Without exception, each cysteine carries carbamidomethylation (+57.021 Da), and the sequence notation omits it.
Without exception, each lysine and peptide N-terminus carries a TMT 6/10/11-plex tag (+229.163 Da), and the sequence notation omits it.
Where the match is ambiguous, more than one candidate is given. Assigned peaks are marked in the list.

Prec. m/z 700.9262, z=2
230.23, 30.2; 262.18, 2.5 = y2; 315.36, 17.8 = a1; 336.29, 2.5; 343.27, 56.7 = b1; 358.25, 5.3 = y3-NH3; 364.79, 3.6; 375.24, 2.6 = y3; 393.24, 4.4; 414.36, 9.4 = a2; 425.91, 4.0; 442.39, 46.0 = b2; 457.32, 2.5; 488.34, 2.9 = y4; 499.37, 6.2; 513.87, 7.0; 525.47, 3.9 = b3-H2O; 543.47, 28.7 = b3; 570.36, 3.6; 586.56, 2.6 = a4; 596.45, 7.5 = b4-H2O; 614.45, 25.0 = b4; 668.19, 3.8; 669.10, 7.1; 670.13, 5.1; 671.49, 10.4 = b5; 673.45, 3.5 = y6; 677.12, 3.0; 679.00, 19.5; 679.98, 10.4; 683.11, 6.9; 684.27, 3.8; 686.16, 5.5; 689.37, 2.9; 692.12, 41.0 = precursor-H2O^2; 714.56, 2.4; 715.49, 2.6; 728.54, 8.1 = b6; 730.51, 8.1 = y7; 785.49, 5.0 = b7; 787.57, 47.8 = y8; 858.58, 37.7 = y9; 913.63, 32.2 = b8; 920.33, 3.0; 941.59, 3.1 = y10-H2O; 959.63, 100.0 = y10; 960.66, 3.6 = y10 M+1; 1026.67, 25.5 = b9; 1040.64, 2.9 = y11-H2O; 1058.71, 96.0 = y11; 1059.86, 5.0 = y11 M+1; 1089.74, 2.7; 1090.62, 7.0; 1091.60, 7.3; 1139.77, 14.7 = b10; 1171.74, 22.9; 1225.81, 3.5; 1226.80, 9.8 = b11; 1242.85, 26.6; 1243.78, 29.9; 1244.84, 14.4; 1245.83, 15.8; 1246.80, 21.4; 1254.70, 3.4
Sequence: LVTAGGGQILSR
Certainty: near certain, 99%
Alternatives: none in contention
PTMs: only the fixed ones
Formula: C58[13C]4H110N17[15N]O18
Error: +2.0 ppm
Intensity explained: 69%
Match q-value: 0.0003
Organism: Homo sapiens
Measured neutral mass: 1399.838 Da

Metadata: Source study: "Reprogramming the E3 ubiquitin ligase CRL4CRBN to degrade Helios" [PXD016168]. The sample was taken from Homo sapiens. Protease used: trypsin. Instrument used: Orbitrap Fusion Lumos. Fragmentation used: CID. Fragment tolerance: 0.5 m/z.